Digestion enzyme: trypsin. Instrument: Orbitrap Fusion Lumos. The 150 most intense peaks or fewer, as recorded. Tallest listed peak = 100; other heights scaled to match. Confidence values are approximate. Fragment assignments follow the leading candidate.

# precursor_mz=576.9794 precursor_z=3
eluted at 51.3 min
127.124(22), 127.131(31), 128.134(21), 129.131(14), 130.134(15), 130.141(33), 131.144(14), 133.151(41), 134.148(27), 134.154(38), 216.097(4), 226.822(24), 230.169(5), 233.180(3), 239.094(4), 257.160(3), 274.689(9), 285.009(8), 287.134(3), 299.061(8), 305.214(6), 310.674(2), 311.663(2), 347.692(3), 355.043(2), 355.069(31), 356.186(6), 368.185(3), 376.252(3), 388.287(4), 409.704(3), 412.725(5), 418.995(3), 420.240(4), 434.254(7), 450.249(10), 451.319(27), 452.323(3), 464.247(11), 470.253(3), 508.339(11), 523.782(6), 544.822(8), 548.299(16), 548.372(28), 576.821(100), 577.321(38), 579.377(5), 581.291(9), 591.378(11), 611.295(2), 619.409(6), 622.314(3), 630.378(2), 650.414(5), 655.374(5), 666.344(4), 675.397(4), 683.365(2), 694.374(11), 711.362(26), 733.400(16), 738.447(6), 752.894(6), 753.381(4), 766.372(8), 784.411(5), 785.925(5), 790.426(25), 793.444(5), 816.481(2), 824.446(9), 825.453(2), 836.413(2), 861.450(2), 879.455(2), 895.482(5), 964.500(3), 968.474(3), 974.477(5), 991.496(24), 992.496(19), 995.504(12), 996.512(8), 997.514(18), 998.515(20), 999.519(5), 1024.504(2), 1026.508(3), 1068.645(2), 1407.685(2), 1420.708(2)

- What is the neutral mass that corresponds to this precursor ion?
  Subtract 1.00728 from the m/z and multiply the result by 3: 1727.916 Da.

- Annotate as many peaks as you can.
  451.32  y1 +K(tmtpro)
508.34  y2 +G
655.37  y3 +M(ox)
470.25  y5^2+ +HF
376.25  b1 +(tmtpro)-A
675.40  b4 +GLE
790.43  b5 +D
464.25  b6^2+ +H
611.30  b8^2+ +FM(ox)
591.38  y3-CH4SO
738.45  y4-CH4SO
305.21  intact tag
127.12  reporter
127.13  reporter
128.13  reporter
129.13  reporter
130.13  reporter
130.14  reporter
131.14  reporter
133.15  reporter
134.15  reporter
134.15  reporter
452.32  y1 isotope

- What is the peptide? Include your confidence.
  (tmtpro)-AGLEDHFM(ox)GK(tmtpro)
Match probability: 99%
Alternatives: none in contention

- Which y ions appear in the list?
  y1, y2, y3 and y5.

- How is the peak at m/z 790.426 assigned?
  The ion observed at m/z 790.426 is b5. It represents the first 5 residues (AGLED), charge 1+.